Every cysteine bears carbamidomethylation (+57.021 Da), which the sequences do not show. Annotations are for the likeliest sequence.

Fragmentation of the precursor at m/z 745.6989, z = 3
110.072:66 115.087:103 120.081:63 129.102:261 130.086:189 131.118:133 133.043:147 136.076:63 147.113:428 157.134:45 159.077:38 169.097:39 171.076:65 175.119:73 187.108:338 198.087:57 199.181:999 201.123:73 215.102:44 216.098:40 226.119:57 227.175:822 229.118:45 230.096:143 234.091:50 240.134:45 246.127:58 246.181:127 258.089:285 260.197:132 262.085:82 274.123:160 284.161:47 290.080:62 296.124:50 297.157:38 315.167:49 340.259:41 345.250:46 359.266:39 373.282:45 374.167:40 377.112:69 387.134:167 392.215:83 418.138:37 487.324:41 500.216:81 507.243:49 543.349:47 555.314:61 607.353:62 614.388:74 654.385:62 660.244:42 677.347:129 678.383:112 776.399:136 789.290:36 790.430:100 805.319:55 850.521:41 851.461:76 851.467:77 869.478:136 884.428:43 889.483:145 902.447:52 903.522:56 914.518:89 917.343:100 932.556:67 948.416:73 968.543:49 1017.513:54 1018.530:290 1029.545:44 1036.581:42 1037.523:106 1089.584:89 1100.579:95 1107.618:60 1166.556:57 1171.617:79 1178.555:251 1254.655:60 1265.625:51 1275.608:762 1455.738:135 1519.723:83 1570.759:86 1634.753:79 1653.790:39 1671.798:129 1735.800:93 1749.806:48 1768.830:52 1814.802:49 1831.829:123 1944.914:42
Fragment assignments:
147.113 → y1
260.197 → y2
373.282 → y3
607.353 → y5
678.383 → y6
914.518 → y8
1029.545 → y9
1100.579 → y10
1171.617 → y11
1519.723 → y14
1634.753 → y15
1735.800 → y16
948.416 → y17 2+
227.175 → b2
340.259 → b3
129.102 → y1-H2O
130.086 → y1-NH3
543.349 → y5-CH4SO
614.388 → y6-CH4SO
850.521 → y8-CH4SO
1036.581 → y10-CH4SO
1107.618 → y11-CH4SO
1254.655 → y12-CH4SO
1570.759 → y15-CH4SO
1671.798 → y16-CH4SO
1831.829 → y17-CH4SO
1944.914 → y18-CH4SO
199.181 → a2
377.112 → int(CTD)
110.072 → immonium H
133.043 → immonium C(cam)
Rank 1: ILICTDSNM[Oxidation]AADHVASM[Oxidation]LIK
Posterior probability: 99%
Alternatives: none
Precursor error: +0.2 ppm
Explained intensity: 42%
Cleavages seen: 14 of 19
Neutral mass: 2234.075 Da
Residues whose order the peaks leave open: S7-M9, H13-V14, S16-M17

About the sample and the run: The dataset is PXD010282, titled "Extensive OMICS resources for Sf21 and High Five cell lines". Species listed for the study: Spodoptera frugiperda and Trichoplusia ni. The digest was prepared with trypsin. Where isotope peaks gave a fragment's charge, it was converted to its singly charged m/z.